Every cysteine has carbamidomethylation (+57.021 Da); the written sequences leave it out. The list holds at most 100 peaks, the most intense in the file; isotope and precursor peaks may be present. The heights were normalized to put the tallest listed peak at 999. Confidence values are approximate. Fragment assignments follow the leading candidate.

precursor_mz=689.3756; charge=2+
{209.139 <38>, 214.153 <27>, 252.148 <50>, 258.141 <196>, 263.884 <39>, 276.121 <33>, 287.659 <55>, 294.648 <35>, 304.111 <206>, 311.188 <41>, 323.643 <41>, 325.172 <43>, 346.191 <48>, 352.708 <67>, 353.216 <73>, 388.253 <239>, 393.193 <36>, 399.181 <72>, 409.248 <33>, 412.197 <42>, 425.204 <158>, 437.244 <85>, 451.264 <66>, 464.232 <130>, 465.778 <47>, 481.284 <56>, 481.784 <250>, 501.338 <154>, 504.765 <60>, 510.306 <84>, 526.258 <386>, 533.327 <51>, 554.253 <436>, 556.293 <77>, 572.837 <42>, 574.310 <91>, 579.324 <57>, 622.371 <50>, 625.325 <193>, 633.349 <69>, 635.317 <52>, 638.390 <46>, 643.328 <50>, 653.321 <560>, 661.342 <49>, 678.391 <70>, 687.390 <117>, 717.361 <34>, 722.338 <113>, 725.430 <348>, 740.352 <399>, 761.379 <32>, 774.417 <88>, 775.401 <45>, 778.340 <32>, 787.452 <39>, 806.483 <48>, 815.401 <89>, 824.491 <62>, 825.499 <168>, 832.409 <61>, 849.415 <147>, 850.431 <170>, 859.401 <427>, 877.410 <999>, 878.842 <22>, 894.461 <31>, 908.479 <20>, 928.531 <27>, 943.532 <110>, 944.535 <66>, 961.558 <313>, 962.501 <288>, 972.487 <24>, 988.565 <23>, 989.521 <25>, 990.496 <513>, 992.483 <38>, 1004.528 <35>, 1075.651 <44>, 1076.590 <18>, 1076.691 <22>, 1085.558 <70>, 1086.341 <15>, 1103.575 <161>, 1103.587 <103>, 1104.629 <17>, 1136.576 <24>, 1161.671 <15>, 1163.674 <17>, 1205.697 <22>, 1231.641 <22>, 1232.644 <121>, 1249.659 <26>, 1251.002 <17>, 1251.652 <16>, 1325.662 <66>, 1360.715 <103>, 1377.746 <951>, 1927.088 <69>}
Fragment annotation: y2-NH3 = 258.141; a3 = 276.121; b3 = 304.111; y3 = 388.253; b4-H2O = 399.181; internal SHIL = 451.264; y8(2+) = 481.284; y4 = 501.338; a5 = 526.258; b5 = 554.253; a6 = 625.325; b6-H2O = 635.317; y5 = 638.390; b6 = 653.321; b7-H2O = 722.338; y6 = 725.430; b7 = 740.352; y7-H2O = 806.483; y7 = 824.491; a8 = 849.415; b8-H2O = 859.401; b8 = 877.410; y8-H2O = 943.532; y8-H2O isotope = 944.535; y8 = 961.558; a9 = 962.501; b9-H2O = 972.487; b9 = 990.496; b10-H2O = 1085.558; b10 = 1103.587; y10 = 1161.671; b11 = 1231.641; parent = 1377.746
Candidate: SESLHVSHILQK
ID confidence: very high, 99%
Modifications: none | Formula: C60H100N18O19 | Calculated monoisotopic mass: 1376.7412 Da | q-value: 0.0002 | Protein: Glia-derived nexin (Serpine2, Q07235) | Residues: 330-341 | Taxon: Mus musculus | Order not shown by the fragments: S1-E2

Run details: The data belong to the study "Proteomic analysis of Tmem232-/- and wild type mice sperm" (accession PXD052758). The origin of the sample is Mus musculus. Sample conditions: material: sperm from caudal epididymis; time: 8 weeks old; multiplexed genotypes: Tmem232 knockout and wild type. The protein sample was treated with trypsin for digestion. Data acquired on timsTOF Pro. Multiply charged fragments may be listed at their singly charged m/z, since the data were charge-deconvoluted.